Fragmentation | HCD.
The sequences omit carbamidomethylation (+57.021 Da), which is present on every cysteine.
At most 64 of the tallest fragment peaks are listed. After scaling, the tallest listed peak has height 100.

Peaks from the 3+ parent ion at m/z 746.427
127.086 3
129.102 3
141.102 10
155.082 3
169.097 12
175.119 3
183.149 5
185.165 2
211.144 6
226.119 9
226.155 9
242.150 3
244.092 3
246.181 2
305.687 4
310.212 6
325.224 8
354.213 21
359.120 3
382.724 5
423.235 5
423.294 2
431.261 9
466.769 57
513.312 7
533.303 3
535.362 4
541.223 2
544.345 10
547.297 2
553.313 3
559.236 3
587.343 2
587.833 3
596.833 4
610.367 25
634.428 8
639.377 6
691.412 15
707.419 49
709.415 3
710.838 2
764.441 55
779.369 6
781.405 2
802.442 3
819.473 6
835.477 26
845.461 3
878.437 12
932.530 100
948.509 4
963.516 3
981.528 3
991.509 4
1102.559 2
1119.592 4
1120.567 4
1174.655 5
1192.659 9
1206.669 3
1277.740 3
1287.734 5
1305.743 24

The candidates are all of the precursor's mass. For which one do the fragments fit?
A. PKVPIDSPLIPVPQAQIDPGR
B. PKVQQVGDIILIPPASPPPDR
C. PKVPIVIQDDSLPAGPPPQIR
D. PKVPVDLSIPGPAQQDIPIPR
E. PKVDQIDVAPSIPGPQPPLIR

C.

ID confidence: confident
Assignments: 127.09 -> int GP-CO; 141.10 -> int PA-CO; 155.08 -> int GP; 169.10 -> int PA; 175.12 -> y1; 183.15 -> int PI-CO; 211.14 -> int PI; 226.12 -> int PQ; 226.16 -> b2; 242.15 -> int IQ; 244.09 -> int QD; 305.69 -> y5++; 310.21 -> int VPI; 325.22 -> b3; 354.21 -> y6++; 359.12 -> int QDD; 382.72 -> y7++; 423.29 -> int PIVI; 466.77 -> y9++; 513.31 -> y4; 535.36 -> b5; 553.31 -> b10++; 596.83 -> b11++; 610.37 -> y5; 634.43 -> b6; 707.42 -> y6; 764.44 -> y7; 835.48 -> y8; 932.53 -> y9; 948.51 -> y18-NH3++; 1174.66 -> b11-H2O; 1192.66 -> b11; 1277.74 -> a12; 1287.73 -> b12-H2O; 1305.74 -> b12